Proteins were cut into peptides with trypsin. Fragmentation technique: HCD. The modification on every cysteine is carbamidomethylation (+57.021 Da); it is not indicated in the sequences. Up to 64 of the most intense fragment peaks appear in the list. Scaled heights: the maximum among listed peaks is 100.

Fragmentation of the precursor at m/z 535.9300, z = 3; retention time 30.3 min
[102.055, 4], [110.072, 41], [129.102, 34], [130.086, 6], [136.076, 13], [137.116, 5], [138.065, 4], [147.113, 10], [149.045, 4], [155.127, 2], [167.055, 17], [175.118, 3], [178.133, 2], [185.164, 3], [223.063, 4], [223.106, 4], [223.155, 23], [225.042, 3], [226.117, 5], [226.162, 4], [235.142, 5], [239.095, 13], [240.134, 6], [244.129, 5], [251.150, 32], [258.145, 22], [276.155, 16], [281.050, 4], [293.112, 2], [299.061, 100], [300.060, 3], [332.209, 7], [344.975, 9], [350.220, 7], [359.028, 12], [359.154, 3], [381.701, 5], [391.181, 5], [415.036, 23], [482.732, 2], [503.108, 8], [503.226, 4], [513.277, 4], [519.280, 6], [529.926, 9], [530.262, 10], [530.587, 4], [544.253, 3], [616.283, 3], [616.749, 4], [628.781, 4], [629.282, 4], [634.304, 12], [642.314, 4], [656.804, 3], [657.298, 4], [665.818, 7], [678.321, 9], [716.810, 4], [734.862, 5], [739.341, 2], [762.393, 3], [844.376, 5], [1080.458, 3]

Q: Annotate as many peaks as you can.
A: [(147.113, "y_1 +K"), (276.155, "y_2 +E"), (391.181, "y_3 +D"), (519.280, "y_4 +K"), (634.304, "y_5 +N[+0.9840]"), (762.393, "y_6 +K"), (381.701, "y_6^2"), (482.732, "y_8^2 +SD"), (628.781, "y_10^2 +YE"), (678.321, "y_11^2 +V"), (734.862, "y_12^2 +L"), (251.150, "b_2 +HL"), (350.220, "b_3 +V"), (513.277, "b_4 +Y"), (642.314, "b_5 +E"), (844.376, "b_7 +SD"), (544.253, "b_9^2 +KN[+0.9840]"), (665.818, "b_11^2 +KD"), (129.102, "y_1-H2O"), (130.086, "y_1-NH3"), (258.145, "y_2-H2O"), (616.283, "y_5-H2O"), (332.209, "b_3-H2O"), (656.804, "b_11-H2O^2"), (657.298, "b_11-NH3^2"), (223.155, "a_2"), (529.926, "precursor-H2O^3"), (530.262, "precursor-NH3^3"), (244.129, "int DK"), (293.112, "int YE"), (359.154, "int DKN[+0.9840]"), (102.055, "imm(E)"), (110.072, "imm(H)"), (136.076, "imm(Y)"), (629.282, "y_10^2 isotope")]

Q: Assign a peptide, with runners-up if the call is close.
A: HLVYESDKN[+0.9840]KDEK (very high, 99%)